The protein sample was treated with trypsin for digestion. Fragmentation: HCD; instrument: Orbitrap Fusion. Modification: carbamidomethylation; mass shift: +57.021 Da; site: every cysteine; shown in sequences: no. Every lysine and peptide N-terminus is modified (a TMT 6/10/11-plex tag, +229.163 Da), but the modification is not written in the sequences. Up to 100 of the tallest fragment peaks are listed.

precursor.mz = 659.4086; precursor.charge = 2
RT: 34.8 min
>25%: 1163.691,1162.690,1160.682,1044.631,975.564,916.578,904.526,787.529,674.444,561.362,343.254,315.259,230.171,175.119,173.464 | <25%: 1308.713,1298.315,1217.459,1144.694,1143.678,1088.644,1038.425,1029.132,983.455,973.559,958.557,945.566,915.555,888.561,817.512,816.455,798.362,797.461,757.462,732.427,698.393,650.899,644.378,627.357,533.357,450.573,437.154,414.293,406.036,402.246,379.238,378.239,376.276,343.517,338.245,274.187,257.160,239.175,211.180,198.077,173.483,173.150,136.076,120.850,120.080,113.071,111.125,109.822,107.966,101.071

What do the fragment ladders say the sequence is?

The precursor is at m/z 659.4086, its charge is 2+, and its neutral mass is 1316.803 Da.

Stepping through the y ions from the C-terminus, beginning from water plus a proton (19.018):
y1 175.119: +156.101 = R
y2 274.187: +99.068 = V
y3 402.246: +128.059 = Q
y5 644.378: +242.132 = tentatively E + L/I, order unknown
y6 757.462: +113.084 = L/I
y7 904.526: +147.064 = F
y8 975.564: +71.038 = A
MH+ exceeds the last y ion by 342.25, corresponding to L/I with the terminal +229.16

With a proton (1.007) as the starting point, the b ladder from the N-terminus reads:
b1 343.254: +342.247 = L/I with the terminal +229.16
b2 414.293: +71.039 = A
b3 561.362: +147.069 = F
b4 674.444: +113.082 = L/I
b5 787.529: +113.085 = L/I
b6 916.578: +129.049 = E
b7 1044.631: +128.053 = Q
Delta mass, final b ion to full peptide (MH+ minus water): 255.17 = tentatively R + V, order unknown

So the match is IAFILEQVR, and its mass works out to 1316.802 Da. Telling L from I takes more than these masses.

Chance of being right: 99%
Identified fragments:
| m/z | ion |
|---|---|
| 101.071 | imm. Q |
| 120.080 | imm. F |
| 175.119 | y1 |
| 230.171 | whole tag |
| 257.160 | y2-NH3 |
| 274.187 | y2 |
| 315.259 | a1 |
| 343.254 | b1 |
| 402.246 | y3 |
| 414.293 | b2 |
| 561.362 | b3 |
| 644.378 | y5 |
| 650.899 | prec-NH3²⁺ |
| 674.444 | b4 |
| 757.462 | y6 |
| 787.529 | b5 |
| 904.526 | y7 |
| 916.578 | b6 |
| 975.564 | y8 |
| 1044.631 | b7 |